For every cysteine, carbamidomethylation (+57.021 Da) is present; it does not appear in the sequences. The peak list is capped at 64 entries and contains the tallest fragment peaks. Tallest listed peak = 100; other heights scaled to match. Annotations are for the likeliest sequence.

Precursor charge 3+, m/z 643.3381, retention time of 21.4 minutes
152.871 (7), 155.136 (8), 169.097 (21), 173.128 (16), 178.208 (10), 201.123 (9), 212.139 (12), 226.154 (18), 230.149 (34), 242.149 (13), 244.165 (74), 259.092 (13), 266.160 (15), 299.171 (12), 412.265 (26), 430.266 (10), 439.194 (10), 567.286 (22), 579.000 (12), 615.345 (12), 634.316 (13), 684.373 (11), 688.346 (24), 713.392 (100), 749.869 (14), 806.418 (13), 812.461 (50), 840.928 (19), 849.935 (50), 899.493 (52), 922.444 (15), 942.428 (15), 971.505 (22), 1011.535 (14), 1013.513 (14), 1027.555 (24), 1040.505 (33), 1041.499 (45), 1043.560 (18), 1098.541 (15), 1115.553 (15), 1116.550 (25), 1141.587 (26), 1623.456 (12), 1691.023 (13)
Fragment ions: y(3) 412.265, y(6) 713.392, y(7) 812.461, y(8) 899.493, y(9) 1027.555, y(10) 1141.587, y(13)++ 749.869, y(14)++ 806.418, y(15)++ 849.935, b(2) 230.149, b(4) 430.266, b(6) 688.346, b(10) 1116.550, y(15)-H2O++ 840.928, b(2)-H2O 212.139, b(3)-H2O 299.171, b(10)-H2O 1098.541, internal SL-CO 173.128, internal SL 201.123, internal EE 259.092, internal HK 266.160, internal ATEH 439.194
Candidate peptides:
* TKSLEEVNQSVATEHKK | 99%
Modified residues: none
Chemical formula: C81H138N24O30
Calculated monoisotopic mass: 1927.0011 Da
Precursor error: -4.5 ppm
Bond coverage: 10 of 16
Source protein: Divalent metal cation transporter MntH (mntH, A5FLF3)
Neutral mass: 1926.992 Da
Order taken from the database: T1-K2, A12-E14, H15-K17

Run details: This sample is of Flavobacterium johnsoniae UW101 origin. Conditions of this sample: strain: UW101; extract: SDS-PAGE gel bands, trypsin digest. The digest was prepared with trypsin. Spectra were acquired on Orbitrap Fusion Lumos.